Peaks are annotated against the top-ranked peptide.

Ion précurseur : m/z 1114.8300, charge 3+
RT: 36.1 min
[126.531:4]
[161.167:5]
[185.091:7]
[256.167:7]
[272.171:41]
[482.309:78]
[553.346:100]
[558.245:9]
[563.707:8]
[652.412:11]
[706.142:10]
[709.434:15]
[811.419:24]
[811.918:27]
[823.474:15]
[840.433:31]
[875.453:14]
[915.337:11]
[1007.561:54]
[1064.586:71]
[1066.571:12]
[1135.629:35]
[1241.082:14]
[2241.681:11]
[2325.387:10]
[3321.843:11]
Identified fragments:
mz,ion
553.346,y5
482.309,y4
1064.586,y11
1007.561,y10
272.171,y2
1135.629,y12
811.918,y17^2 iso1
811.419,y17^2
709.434,y7
823.474,y8
875.453,y19^2
652.412,y6
915.337,b9-18
185.091,internal PS
Candidates, best first:
1) EDETSDGQASGEQEEAGPSSSQAGPSNGVAPLPR at M+1: 85%
Bond coverage: 11 of 33 | Observed mass: 3341.468 Da (M+1 peak)

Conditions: Source organism: Homo sapiens. The peptides result from digestion with trypsin. Fragmentation: HCD.